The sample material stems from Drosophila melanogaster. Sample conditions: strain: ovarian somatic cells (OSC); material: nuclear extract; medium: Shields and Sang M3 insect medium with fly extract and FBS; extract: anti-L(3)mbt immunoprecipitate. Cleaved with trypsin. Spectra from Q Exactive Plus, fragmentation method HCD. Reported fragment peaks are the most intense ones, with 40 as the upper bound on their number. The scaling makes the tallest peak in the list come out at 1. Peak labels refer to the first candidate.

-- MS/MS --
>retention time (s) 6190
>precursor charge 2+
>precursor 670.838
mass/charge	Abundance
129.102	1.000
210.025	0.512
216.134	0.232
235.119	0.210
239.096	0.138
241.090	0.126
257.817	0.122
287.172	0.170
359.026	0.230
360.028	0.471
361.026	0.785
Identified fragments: -
Putative IDs: {"KNTFDM(+15.99)GELLR selected as M+1": "50%"}
Precursor neutral mass: 1339.661 Da (M+1 peak)